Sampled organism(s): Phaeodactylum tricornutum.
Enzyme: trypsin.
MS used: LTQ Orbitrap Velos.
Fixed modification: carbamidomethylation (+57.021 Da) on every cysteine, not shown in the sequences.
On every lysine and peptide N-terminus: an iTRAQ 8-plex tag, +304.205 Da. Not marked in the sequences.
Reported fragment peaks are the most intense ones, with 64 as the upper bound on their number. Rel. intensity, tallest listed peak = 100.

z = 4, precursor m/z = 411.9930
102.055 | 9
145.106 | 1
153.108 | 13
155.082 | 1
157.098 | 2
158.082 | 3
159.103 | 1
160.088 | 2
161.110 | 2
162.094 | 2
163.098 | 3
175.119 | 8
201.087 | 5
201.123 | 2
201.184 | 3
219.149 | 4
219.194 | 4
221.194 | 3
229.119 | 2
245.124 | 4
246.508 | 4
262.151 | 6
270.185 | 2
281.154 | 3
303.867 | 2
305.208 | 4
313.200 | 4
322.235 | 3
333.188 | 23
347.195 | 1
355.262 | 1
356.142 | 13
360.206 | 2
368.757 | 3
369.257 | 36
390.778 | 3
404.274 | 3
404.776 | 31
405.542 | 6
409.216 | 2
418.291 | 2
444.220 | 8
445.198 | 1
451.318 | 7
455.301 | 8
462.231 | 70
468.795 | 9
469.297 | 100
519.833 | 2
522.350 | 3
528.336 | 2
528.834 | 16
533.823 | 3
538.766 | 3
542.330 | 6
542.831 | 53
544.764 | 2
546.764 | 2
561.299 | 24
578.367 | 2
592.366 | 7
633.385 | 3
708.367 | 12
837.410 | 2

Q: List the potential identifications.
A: KAEFVEASR
Assignment confidence: 99%

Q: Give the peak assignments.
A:
b3^2: 469.297
y4: 462.231
b4^2: 542.831
b1^2: 369.257
b2^2: 404.776
y5: 561.299
y3: 333.188
y6: 708.367
imm(E): 102.055
y4-18: 444.220
y1: 175.119
b5^2: 592.366
y2: 262.151
AE internal: 201.087
y2-17: 245.124
b4-18^2: 533.823
y5^2: 281.154
y7: 837.410
VE internal: 229.119
VE-28 internal: 201.123

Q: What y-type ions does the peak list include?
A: y1, y2, y3, y4, y5, y6 and y7.

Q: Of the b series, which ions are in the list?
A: b1, b2, b3, b4 and b5.

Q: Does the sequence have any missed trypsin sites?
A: 1, on the C-terminal side of K1.